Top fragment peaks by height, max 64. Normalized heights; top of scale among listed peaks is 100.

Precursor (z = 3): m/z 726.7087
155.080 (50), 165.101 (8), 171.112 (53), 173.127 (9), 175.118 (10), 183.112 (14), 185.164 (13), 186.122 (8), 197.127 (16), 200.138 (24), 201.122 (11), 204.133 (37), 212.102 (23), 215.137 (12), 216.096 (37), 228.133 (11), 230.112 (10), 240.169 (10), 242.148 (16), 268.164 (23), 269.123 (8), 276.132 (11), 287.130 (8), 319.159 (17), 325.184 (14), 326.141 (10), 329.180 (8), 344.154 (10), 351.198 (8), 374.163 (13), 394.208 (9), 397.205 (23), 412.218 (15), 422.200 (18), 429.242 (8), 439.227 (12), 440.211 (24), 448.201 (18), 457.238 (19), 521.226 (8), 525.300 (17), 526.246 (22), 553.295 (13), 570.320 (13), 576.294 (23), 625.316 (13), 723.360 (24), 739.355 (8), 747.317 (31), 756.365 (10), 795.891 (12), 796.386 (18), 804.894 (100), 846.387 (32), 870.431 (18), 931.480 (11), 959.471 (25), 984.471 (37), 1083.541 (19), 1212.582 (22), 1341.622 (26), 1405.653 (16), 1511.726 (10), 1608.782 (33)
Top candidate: LGATNIPGIEEVNFFKEDGK (0.99)
Molecular formula: C98H152N24O32
Theoretical neutral mass: 2177.1004 Da
Error: +1.8 ppm
Source protein: Nascent polypeptide-associated complex subunit beta (PTTT1_LOCUS26078, A0A8J9X4J6)
Precursor neutral mass: 2177.104 Da
Residues whose order the peaks leave open: L1-G2, T4-N5, G8-I9, G19-K20
Fragment assignments:
155.08,internal PG
171.11,b2
186.12,y2-H2O
200.14,internal NI-CO
204.13,y2
212.10,internal GAT-H2O
216.10,internal TN
228.13,internal NI
230.11,internal GAT
242.15,b3
268.16,internal IPG
319.16,y3
325.18,b4-H2O
329.18,internal TNI
344.15,internal GATN
397.21,internal PGIE
429.24,a5
439.23,b5-H2O
440.21,b5-NH3
448.20,y4
457.24,b5
526.25,internal PGIEE
553.30,b6-NH3
570.32,b6
576.29,y5
625.32,internal PGIEEV
723.36,y6
756.37,y13^2
795.89,y14-H2O^2
796.39,y14-NH3^2
804.89,y14^2
870.43,y7
984.47,y8
1083.54,y9
1212.58,y10
1341.62,y11
1511.73,y13
1608.78,y14

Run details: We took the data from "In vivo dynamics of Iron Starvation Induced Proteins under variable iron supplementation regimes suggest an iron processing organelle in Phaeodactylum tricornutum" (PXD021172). In terms of species, the sample is from Phaeodactylum tricornutum. Recorded for this sample: material: cells. Protease used: trypsin. Which instrument? Q Exactive Plus.